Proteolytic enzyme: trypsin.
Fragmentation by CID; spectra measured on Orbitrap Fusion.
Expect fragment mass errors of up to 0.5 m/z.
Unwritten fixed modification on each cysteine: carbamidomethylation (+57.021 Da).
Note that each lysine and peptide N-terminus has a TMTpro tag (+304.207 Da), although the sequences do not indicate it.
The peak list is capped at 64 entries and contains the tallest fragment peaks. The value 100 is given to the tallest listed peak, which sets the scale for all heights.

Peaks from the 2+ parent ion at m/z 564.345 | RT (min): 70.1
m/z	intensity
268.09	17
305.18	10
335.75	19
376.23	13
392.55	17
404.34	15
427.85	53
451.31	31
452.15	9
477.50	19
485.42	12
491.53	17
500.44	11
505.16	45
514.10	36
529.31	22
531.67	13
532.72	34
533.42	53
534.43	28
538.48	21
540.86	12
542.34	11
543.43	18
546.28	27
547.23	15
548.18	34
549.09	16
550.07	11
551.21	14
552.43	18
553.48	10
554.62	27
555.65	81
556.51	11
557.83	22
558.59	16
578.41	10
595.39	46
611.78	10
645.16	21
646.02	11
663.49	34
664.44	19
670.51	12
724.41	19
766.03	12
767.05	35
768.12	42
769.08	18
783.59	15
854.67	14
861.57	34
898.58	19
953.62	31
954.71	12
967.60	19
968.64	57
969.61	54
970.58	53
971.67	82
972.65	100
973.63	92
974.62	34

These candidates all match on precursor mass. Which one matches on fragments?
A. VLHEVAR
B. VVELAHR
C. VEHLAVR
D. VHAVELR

Answer: C

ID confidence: 0.95
Peak labels:
m/z 595.39: y5
m/z 724.41: y6
m/z 404.34: b1
m/z 533.42: b2
m/z 670.51: b3
m/z 783.59: b4
m/z 854.67: b5
m/z 953.62: b6
m/z 578.41: y5-NH3
m/z 376.23: a1
m/z 555.65: precursor-H2O^2
m/z 954.71: b6 iso1